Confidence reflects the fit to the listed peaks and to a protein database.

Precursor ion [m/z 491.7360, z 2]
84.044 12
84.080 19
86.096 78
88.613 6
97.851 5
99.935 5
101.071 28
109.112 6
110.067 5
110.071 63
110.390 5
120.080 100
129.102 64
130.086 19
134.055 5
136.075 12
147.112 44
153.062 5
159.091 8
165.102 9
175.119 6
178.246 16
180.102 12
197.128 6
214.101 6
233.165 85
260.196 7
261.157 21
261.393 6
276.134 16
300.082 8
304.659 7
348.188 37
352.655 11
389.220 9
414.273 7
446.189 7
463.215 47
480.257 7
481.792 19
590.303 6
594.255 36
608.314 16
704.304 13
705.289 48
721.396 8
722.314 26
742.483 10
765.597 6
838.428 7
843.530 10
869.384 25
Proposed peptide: LFQMN[+0.9840]SNK (0.50); else LFQMNSN[+0.9840]K (0.50)
Too few site-determining ions to place the modification firmly.
Observed mass: 981.457 Da
Identified fragments for the leading candidate: [(84.044, "immonium Q-NH3"), (84.080, "immonium K-NH3"), (86.096, "immonium L/I"), (101.071, "immonium Q"), (120.080, "immonium F"), (129.102, "y1-H2O"), (130.086, "y1-NH3"), (147.112, "y1"), (233.165, "a2"), (261.157, "b2"), (276.134, "internal FQ"), (348.188, "y3"), (352.655, "y6-H2O^2"), (389.220, "b3"), (446.189, "y4-NH3"), (463.215, "y4"), (594.255, "y5"), (704.304, "b6-H2O"), (705.289, "b6-NH3"), (722.314, "b6"), (869.384, "y7")]

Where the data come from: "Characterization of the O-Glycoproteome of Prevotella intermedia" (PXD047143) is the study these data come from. Taxonomy: Prevotella intermedia ATCC 25611 = DSM 20706. Sample conditions: strain: ATCC 25611. Proteolysis was carried out with trypsin. Mass spectrometer: Orbitrap Fusion Lumos.